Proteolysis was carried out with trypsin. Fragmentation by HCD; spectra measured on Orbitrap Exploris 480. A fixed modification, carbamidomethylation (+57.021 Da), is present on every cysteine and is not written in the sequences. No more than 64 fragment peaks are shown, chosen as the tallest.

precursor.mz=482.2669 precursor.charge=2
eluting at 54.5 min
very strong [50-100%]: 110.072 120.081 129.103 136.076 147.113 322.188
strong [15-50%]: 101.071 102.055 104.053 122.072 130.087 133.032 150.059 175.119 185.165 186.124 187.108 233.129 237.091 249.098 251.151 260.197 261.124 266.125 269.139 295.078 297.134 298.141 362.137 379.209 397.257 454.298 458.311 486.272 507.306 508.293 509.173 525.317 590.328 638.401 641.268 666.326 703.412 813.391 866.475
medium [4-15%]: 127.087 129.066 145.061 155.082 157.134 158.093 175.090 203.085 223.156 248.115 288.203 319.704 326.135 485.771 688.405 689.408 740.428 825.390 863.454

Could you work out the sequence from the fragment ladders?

At charge 2+, a precursor m/z of 482.2669 gives a neutral mass of 962.519 Da.

y series, reading in from the C-terminus, initial value water plus a proton (19.018):
y1 147.113: +128.095 = K
y2 260.197: +113.084 = L/I
y3 397.257: +137.060 = H
y4 525.317: +128.060 = Q
y5 638.401: +113.084 = L/I
The whole peptide (MH+) lies 325.13 above the last y ion, matching a gap, left open

Together the steps give {325.13}LQHLK, with each open stretch written as its mass. I and L are not distinguished.

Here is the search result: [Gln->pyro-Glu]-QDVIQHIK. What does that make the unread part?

Gap 325.13 -> [Gln->pyro-Glu]-QDV (325.127)
The whole peptide comes to 962.519 Da, against 962.519 measured.

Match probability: 99%
Interpreted peaks:
147.113: y1+
260.197: y2+
397.257: y3+
525.317: y4+
638.401: y5+
319.704: y5++
326.135: b3+
129.103: y1-H2O+
130.087: y1-NH3+
507.306: y4-H2O+
508.293: y4-NH3+
298.141: a3+
379.209: internal-IQH
101.071: imm. Q
110.072: imm. H